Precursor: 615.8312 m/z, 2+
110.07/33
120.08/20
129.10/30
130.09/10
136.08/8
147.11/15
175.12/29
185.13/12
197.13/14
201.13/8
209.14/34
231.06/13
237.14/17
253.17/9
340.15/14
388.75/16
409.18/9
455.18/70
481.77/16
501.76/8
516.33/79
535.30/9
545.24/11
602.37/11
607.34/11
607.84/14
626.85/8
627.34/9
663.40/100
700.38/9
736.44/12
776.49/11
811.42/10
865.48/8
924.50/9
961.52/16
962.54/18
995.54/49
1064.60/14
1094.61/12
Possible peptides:
* (pyro)-EIDDLFGGRVK: 75%
Neutral mass: 1229.648 Da
Explained peaks:
110.07/33 <?>
120.08/20 <F immonium>
129.10/30 <y1-H2O>
130.09/10 <y1-NH3>
136.08/8 <?>
147.11/15 <y1>
175.12/29 <?>
185.13/12 <?>
197.13/14 <a2>
201.13/8 <?>
209.14/34 <?>
231.06/13 <internal DD>
237.14/17 <?>
253.17/9 <?>
340.15/14 <b3>
388.75/16 <y7^2>
409.18/9 <?>
455.18/70 <b4>
481.77/16 <?>
501.76/8 <?>
516.33/79 <y5>
535.30/9 <?>
545.24/11 <?>
602.37/11 <?>
607.34/11 <?>
607.84/14 <?>
626.85/8 <?>
627.34/9 <?>
663.40/100 <y6>
700.38/9 <?>
736.44/12 <?>
776.49/11 <y7>
811.42/10 <?>
865.48/8 <?>
924.50/9 <?>
961.52/16 <?>
962.54/18 <?>
995.54/49 <?>
1064.60/14 <?>
1094.61/12 <?>

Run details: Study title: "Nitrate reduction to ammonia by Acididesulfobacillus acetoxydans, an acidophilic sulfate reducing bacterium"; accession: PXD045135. Organism: Acididesulfobacillus acetoxydans. The sample: strain: DSM 29876; material: cells; medium: anoxic basal medium with glycerol and yeast extract; time: mid-exponential phase; treatment: sulfate as electron acceptor (20 mM sulfate). Protease: trypsin. The spectra come from Orbitrap Exploris 480, and fragmentation was by HCD.